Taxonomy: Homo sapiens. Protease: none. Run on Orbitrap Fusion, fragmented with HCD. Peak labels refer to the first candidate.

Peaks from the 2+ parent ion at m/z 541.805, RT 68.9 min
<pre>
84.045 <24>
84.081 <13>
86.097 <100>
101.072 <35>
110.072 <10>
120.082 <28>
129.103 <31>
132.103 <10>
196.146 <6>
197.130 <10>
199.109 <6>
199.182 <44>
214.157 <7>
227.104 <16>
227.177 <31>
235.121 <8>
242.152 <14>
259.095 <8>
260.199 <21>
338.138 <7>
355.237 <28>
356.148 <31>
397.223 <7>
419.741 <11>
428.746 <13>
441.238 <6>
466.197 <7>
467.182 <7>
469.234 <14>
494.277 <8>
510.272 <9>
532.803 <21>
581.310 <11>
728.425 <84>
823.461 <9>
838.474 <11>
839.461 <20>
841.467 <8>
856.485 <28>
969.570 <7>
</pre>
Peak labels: 132.103: y1 +L | 397.223: y3 +HQ | 494.277: y4 +P | 581.310: y5 +S | 841.467: y7 +FL | 242.152: b2 +QL | 823.461: b7 | 101.072: a1 | 214.157: a2 | 532.803: precursor-H2O++ | 84.045: imm Q-NH3 | 86.097: imm L/I | 110.072: imm H | 120.082: imm F
Best candidate: QLFLSPHQL [0.95]
Theoretical neutral mass: 1081.5920 Da | Backbone bonds with an ion: 6 of 8 | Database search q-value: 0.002 | Protein match: Zinc finger protein 574 (ZNF574, Q6ZN55) | Species: Homo sapiens | Residues the ladder does not order: Q1-L2, F3-L4
Probably co-isolated: ILQPEEIKL, 2+, precursor 541.83. Ions: 227.177: b2 | 260.199: y2 | 355.237: b3 | 728.425: y6 | 856.485: y7 | 969.570: y8